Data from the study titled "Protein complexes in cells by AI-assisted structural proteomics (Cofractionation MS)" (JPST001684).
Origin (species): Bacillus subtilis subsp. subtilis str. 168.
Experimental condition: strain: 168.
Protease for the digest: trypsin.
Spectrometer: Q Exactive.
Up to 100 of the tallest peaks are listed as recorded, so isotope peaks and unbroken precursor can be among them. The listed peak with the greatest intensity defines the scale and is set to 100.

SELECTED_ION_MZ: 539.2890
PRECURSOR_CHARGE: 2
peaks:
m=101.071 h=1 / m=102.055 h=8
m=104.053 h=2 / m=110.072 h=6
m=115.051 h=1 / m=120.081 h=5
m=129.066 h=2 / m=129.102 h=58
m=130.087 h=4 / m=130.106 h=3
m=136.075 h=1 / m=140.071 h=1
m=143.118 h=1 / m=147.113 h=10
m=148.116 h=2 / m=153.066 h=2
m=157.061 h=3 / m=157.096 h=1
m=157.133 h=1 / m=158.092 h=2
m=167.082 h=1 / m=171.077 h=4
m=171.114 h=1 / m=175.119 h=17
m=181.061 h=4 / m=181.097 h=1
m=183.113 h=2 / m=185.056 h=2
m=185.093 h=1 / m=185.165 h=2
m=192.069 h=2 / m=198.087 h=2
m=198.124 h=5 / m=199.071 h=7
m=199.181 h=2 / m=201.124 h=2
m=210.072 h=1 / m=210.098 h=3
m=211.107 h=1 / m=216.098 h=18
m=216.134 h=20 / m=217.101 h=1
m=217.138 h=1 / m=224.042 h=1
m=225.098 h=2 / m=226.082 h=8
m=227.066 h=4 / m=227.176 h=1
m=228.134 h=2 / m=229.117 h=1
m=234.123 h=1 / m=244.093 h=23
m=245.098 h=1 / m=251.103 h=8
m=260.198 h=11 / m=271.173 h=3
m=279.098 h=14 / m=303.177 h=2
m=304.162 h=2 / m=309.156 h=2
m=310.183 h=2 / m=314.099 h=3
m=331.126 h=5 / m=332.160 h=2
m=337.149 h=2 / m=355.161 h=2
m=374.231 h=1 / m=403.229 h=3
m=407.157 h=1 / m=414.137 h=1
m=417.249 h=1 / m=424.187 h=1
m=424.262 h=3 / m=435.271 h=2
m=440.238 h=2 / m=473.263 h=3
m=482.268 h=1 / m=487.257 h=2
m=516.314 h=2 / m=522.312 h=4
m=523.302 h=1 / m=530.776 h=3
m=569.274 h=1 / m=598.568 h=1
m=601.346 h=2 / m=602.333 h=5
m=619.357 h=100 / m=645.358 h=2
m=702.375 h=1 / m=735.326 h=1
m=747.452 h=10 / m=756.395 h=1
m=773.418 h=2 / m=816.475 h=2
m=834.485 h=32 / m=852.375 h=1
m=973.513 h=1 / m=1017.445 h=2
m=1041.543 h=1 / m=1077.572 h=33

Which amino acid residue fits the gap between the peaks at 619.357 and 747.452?
Gap: 128.095 | Match: lysine (K) | Residue mass: 128.095

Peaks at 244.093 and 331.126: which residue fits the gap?
gap=87.033; residue=serine (S); residue mass=87.032

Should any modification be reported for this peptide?
None.

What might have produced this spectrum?
NESKPSFIR (99%)

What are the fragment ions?
175.119 = y1; 435.271 = y3; 619.357 = y5; 310.183 = y5^2; 747.452 = y6; 374.231 = y6^2; 834.485 = y7; 482.268 = y8^2; 244.093 = b2; 331.126 = b3; 158.092 = y1-NH3; 271.173 = y2-NH3; 601.346 = y5-H2O; 602.333 = y5-NH3; 816.475 = y7-H2O; 473.263 = y8-H2O^2; 226.082 = b2-H2O; 227.066 = b2-NH3; 314.099 = b3-NH3; 216.098 = a2; 530.776 = parent-NH3^2; 1077.572 = parent; 157.096 = int PS-CO; 167.082 = int PS-H2O; 185.093 = int PS; 198.124 = int SK-H2O; 216.134 = int SK; 332.160 = int PSF; 102.055 = E immonium; 120.081 = F immonium; 217.101 = a2+i; 217.138 = int SK+i; 245.098 = b2+i

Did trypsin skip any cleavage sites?
Count: 0.